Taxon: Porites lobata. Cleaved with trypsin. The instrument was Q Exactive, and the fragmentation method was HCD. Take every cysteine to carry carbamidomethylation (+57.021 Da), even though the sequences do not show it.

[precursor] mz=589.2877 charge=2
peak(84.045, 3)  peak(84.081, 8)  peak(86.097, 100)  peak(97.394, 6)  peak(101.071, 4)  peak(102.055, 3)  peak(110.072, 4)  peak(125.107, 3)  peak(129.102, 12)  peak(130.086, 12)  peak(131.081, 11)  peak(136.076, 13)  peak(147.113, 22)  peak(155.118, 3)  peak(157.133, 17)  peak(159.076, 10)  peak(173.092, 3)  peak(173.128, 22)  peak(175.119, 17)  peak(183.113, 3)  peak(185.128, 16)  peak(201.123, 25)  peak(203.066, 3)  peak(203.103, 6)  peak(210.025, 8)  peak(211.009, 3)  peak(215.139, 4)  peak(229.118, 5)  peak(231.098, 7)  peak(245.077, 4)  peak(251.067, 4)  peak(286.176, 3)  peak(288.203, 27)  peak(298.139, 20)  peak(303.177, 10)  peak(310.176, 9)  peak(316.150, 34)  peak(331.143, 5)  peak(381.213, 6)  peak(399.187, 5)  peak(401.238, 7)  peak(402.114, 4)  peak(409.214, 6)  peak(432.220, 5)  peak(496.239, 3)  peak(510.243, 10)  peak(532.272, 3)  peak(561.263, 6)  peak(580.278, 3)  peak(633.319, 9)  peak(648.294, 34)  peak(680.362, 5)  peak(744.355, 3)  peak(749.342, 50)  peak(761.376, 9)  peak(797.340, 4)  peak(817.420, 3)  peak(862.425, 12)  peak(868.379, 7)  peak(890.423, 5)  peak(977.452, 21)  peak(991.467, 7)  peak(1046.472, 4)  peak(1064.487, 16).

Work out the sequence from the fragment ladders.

The precursor sits at m/z 589.2877 with charge 2+, so the neutral mass is 1176.561 Da.

y series, read from the C-terminus, beginning at water plus a proton (19.018):
y1 175.119: +156.101 = R
y2 303.177: +128.058 = Q
y3 432.220: +129.043 = E
y4 561.263: +129.043 = E
y5 648.294: +87.031 = S
y6 749.342: +101.048 = T
y7 862.425: +113.083 = L/I
y8 977.452: +115.027 = D
y9 1064.487: +87.035 = S
Last y ion to whole peptide (MH+): 113.08 = L/I

Take a proton (1.007) as the start and read the b series from the N-terminus:
b2 201.123: +200.116 = possibly L/I + S, or T + V
b3 316.150: +115.027 = D

Matched peptide: LSDLTSEEQR. Calculated mass: 1176.562 Da. The masses do not tell L from I, so that choice is not read from the ladders.

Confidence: near certain
Annotation:
mz,ion
175.119,y1
303.177,y2
432.220,y3
561.263,y4
648.294,y5
749.342,y6
862.425,y7
977.452,y8
1064.487,y9
201.123,b2
316.150,b3
1046.472,y9-H2O
183.113,b2-H2O
298.139,b3-H2O
173.128,a2
580.278,prec-H2O(2+)
203.066,int(SD)
215.139,int(LT)
229.118,int(DL)
84.045,imm E-H2O
86.097,imm L/I
101.071,imm Q
102.055,imm E
Looks chimeric with: SASDHALDAYK (2+), giving y1 147.113, b2 159.076, y2 310.176, y3 381.213, y4 496.239, y6 680.362, b8 797.340, y7 817.420, b9 868.379